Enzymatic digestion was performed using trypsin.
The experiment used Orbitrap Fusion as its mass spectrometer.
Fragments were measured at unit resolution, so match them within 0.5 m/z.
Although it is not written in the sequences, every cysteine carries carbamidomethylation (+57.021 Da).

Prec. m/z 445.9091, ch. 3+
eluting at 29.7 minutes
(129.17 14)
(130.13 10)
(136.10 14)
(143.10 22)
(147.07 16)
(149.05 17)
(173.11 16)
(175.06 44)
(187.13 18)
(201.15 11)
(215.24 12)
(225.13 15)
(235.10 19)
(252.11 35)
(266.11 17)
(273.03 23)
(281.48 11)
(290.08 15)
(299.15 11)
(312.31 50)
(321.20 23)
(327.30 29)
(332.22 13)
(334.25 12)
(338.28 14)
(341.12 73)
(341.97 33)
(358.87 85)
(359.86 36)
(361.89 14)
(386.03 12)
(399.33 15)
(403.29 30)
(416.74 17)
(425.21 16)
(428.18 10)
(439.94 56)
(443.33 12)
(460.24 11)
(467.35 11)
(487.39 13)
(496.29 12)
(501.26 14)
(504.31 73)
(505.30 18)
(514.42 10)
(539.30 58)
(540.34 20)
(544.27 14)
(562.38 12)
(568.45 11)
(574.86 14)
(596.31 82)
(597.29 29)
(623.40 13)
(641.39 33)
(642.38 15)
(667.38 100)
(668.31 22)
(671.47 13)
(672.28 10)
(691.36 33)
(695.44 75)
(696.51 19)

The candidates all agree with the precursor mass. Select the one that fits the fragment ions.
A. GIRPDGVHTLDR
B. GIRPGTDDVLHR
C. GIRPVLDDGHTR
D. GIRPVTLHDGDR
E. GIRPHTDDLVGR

A = GIRPDGVHTLDR. Match counts for b and y ions: 14 for A, 6 for B, 3 for C, 5 for D and 4 for E.

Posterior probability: 99%
Annotation:
- y1, 175.06
- b3, 327.30
- y7++, 399.33
- y3, 403.29
- b8++, 416.74
- p-H2O+++, 439.94
- b9++, 467.35
- y4, 504.31
- b5, 539.30
- b5 isotope, 540.34
- b6, 596.31
- b6 isotope, 597.29
- y5-H2O, 623.40
- y5, 641.39
- y5 isotope, 642.38
- b7, 695.44
- b7 isotope, 696.51